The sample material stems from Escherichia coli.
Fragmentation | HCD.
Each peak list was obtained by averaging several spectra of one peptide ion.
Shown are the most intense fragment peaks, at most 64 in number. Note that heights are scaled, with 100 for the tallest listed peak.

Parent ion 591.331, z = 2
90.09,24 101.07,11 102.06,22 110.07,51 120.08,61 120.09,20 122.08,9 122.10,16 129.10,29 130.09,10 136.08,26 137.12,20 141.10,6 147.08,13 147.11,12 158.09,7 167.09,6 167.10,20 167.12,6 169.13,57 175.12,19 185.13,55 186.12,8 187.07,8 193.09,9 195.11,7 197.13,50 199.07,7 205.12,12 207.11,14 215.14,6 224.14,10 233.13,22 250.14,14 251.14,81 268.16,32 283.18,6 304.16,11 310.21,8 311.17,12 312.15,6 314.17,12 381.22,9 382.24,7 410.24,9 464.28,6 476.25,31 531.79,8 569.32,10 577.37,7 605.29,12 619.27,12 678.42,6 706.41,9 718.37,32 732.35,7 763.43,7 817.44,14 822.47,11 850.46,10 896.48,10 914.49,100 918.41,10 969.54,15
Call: TR[+10.0083]PVLEGSFR[+10.0083]
Estimated confidence: 99%
PTMs: a heavy SILAC label on R2 and a heavy SILAC label on R10
Formula: C39[13C]12H84N8[15N]8O15
Share of listed intensity explained: 54%
Bonds covered: 8 of 9
Source protein: Oligopeptide transport ATP-binding protein OppF (oppF, P77737)
Taxon: Escherichia coli
Order not fixed by the main ion series: T1-R2
Assigned peaks: immonium E 102.06 | immonium F 120.08 | y(1)-H2O 167.12 | int. PV-CO 169.13 | y(1) 185.13 | int. EG 187.07 | int. PV 197.13 | b(2)-NH3 251.14 | b(2) 268.16 | int. PVL 310.21 | b(4) 464.28 | y(4) 476.25 | b(5) 577.37 | y(5) 605.29 | a(6) 678.42 | b(6) 706.41 | y(6) 718.37 | b(7) 763.43 | y(7) 817.44 | a(8) 822.47 | b(8) 850.46 | y(8)-H2O 896.48 | y(8) 914.49